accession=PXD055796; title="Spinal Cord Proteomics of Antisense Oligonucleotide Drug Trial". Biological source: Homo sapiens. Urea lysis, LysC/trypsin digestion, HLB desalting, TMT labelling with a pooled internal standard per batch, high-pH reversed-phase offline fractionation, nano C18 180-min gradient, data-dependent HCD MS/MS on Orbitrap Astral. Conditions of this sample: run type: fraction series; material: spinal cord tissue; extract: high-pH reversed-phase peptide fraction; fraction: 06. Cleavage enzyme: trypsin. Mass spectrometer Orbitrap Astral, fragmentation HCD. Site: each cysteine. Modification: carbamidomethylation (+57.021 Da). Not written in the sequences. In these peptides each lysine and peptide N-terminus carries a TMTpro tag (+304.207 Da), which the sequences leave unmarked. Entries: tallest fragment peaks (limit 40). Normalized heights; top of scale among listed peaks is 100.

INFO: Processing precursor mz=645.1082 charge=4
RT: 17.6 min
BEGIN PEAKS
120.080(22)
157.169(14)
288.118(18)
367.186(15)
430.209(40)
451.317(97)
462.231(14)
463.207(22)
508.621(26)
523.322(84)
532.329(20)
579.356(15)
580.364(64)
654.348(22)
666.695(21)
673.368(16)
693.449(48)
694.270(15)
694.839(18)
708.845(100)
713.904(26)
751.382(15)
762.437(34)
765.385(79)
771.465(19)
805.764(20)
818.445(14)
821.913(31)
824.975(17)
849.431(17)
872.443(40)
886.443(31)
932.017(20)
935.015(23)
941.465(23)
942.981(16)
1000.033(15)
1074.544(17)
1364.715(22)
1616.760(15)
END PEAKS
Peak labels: 120.080: imm(F), 288.118: internal TAD, 451.317: y1, 523.322: b2, 580.364: y2, 654.348: b3, 693.449: y3, 713.904: y9 2+, 762.437: y10 2+, 941.465: b6
First choice: AFMTADLPNELIELLEK, carrying a sodium ion in place of a proton (+21.982 Da) at an undetermined site (good, 90%)